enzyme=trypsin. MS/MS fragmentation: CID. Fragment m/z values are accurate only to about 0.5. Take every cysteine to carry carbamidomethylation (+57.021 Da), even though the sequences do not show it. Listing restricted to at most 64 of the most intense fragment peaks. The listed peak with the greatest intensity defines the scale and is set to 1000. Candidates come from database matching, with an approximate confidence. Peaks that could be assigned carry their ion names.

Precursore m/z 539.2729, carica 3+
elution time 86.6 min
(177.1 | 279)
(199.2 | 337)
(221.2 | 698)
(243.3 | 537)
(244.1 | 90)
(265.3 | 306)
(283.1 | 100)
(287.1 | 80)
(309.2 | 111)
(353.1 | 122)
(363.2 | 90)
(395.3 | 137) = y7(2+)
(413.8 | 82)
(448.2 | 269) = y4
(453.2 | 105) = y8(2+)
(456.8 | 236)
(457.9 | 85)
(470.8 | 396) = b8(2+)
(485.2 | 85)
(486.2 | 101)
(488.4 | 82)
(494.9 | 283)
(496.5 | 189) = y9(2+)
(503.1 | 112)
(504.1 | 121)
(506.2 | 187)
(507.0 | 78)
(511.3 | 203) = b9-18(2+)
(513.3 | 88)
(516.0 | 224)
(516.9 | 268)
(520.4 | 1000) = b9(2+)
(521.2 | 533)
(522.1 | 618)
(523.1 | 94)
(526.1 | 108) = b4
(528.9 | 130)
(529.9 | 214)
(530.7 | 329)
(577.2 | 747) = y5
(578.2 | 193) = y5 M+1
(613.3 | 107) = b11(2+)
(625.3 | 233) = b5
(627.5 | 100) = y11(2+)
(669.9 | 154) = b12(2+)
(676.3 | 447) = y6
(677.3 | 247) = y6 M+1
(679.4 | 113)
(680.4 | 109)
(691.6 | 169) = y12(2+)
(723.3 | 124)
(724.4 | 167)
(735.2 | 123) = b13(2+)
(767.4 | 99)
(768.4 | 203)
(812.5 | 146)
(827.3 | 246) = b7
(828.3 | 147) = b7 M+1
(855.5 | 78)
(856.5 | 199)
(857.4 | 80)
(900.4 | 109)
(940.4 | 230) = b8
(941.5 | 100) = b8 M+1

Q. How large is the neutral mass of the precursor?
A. That works out to 1614.797 Da: (m/z − 1.00728) × 3.

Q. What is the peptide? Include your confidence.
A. SFQYVSDLVEGLMK (99%)

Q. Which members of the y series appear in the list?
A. y4, y5, y6, y7, y8, y9, y11 and y12.

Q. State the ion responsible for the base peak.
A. At m/z 520.4: b9(2+), corresponding to the first 9 residues (SFQYVSDLV), charge 2+.

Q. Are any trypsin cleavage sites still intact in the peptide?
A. Count: 0.